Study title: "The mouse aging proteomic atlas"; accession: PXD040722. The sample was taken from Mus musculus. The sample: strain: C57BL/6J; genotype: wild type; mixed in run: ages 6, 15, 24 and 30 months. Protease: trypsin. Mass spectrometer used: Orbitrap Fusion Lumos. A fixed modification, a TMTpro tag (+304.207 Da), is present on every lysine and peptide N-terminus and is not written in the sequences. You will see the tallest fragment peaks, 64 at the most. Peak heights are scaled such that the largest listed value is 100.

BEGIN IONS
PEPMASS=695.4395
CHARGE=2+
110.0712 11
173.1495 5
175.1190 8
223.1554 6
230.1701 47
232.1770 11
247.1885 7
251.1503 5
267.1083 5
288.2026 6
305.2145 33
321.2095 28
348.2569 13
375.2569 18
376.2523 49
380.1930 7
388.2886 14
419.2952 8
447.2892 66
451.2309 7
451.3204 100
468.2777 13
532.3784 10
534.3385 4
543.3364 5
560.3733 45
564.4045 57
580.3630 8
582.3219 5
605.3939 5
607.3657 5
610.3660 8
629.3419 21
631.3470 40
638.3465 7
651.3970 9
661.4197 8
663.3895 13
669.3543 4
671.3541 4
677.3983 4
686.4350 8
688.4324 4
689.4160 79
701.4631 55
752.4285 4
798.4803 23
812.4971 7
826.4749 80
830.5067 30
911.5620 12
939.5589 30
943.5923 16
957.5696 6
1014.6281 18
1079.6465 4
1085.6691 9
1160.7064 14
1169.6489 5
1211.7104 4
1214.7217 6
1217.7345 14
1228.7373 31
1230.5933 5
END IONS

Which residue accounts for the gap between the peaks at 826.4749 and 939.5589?
Spacing 113.0840 -> leucine or isoleucine (L/I), residue mass 113.0841.

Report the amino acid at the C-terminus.
Lysine, written K.

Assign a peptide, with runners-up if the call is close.
AAIEHIK (prob. 99%)

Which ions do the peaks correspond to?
{"H immonium": 110.07, "internal HI-CO": 223.16, "internal HI": 251.15, "internal EH": 267.11, "whole tag": 305.21, "a(1)": 348.26, "b(1)": 376.25, "internal IEH": 380.19, "a(2)": 419.30, "b(2)": 447.29, "internal AIEH": 451.23, "y(1)": 451.32, "a(3)": 532.38, "b(3)": 560.37, "y(2)": 564.40, "a(4)": 661.42, "parent-H2O 2+": 686.44, "b(4)": 689.42, "y(3)": 701.46, "a(5)": 798.48, "y(4)-H2O": 812.50, "b(5)": 826.47, "y(4)": 830.51, "a(6)": 911.56, "b(6)": 939.56, "y(5)": 943.59, "y(6)": 1014.63}

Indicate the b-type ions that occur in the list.
b1, b2, b3, b4, b5 and b6.

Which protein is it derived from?
Apolipoprotein C-I (Apoc1, P34928), residues 54 to 60.